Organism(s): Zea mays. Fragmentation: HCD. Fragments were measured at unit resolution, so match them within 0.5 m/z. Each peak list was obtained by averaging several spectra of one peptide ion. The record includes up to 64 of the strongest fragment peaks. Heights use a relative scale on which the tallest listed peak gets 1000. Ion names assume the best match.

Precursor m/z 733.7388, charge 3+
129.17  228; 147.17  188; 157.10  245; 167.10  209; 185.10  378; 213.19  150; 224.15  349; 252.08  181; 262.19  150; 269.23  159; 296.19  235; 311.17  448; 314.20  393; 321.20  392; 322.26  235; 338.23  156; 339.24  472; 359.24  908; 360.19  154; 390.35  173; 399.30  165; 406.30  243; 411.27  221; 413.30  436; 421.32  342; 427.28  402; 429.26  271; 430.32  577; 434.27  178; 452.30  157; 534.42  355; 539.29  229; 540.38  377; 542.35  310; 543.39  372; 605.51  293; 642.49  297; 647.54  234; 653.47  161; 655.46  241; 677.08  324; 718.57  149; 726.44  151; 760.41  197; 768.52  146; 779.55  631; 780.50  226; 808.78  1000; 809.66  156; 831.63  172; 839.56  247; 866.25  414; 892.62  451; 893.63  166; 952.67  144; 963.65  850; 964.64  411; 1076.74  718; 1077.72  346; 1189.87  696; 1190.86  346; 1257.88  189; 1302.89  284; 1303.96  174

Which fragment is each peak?
y1 +K at 147.17 | y2 +D at 262.19 | y3 +P at 359.24 | y4 +A at 430.32 | y5 +I at 543.39 | y6 +V at 642.49 | y7 +H at 779.55 | y7²⁺ at 390.35 | y8 +I at 892.62 | y9 +A at 963.65 | y10 +I at 1076.74 | y11 +L at 1189.87 | y12 +I at 1302.89 | y14²⁺ +SE at 760.41 | y15²⁺ +P at 808.78 | y16²⁺ +D at 866.25 | y19³⁺ +PSL at 677.08 | b3 +NGP at 269.23 | b8 at 768.52 | y1-H2O at 129.17 | b3-NH3 at 252.08 | b4-H2O at 338.23 | b4-NH3 at 339.24 | b5-NH3 at 452.30 | y3 isotope at 360.19 | y7 isotope at 780.50 | y8 isotope at 893.63 | y9 isotope at 964.64 | y10 isotope at 1077.72 | y11 isotope at 1190.86 | y12 isotope at 1303.96

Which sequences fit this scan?
1. NGPSLDPSEILIAIHVIAPDK | 99%

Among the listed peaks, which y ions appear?
y1, y2, y3, y4, y5, y6, y7, y8, y9, y10, y11, y12, y14, y15, y16 and y19.